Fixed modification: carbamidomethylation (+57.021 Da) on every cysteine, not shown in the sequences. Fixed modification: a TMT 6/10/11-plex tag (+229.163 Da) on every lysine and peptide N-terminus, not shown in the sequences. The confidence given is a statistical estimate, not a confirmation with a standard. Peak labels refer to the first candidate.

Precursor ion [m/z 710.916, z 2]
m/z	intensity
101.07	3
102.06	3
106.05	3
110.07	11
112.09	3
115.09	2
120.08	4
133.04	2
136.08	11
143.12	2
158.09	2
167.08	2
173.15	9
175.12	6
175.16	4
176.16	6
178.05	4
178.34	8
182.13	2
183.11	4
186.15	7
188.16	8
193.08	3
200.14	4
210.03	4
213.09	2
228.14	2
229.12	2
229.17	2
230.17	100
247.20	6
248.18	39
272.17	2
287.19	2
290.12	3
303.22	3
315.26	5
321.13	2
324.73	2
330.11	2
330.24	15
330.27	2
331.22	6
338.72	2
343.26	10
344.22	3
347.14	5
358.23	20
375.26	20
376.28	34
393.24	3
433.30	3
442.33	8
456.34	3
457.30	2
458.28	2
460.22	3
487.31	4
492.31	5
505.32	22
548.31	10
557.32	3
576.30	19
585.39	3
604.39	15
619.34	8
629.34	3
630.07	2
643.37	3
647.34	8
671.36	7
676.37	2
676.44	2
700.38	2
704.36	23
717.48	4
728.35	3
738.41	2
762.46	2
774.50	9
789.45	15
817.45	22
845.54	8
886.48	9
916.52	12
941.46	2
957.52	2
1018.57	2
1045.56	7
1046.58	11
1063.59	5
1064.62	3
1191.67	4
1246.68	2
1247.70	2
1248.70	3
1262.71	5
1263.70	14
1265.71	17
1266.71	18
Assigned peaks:
376.28	y1
505.32	y2
604.39	y3
717.48	y4
774.50	y5
845.54	y6
358.23	b1
576.30	b2
647.34	b3
704.36	b4
817.45	b5
916.52	b6
1045.56	b7
487.31	y2-18
1046.58	y7-17
330.24	a1
548.31	a2
619.34	a3
676.37	a4
789.45	a5
347.14	int W[Dioxidation]AG
460.22	int W[Dioxidation]AGL
101.07	immonium Q
102.06	immonium E
230.17	cleaved tag
Sequence: QW[Dioxidation]AGLVEK - fairly high, 90%
Modifications: dioxidation on W2; Chemical formula: C59[13C]8H107N13[15N]2O18; Explained intensity: 51%; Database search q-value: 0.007; Source protein: Apolipoprotein E (APOE, P02649); Residues: 293-300; Taxon: Homo sapiens; Measured neutral mass: 1419.817 Da; Order not shown by the fragments: none

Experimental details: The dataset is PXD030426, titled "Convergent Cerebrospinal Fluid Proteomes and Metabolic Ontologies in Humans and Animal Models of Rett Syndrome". Organisms in this study: Homo sapiens and Rattus norvegicus. Digestion of the proteins employed trypsin. Recorded with HCD fragmentation (instrument: Orbitrap Fusion Lumos).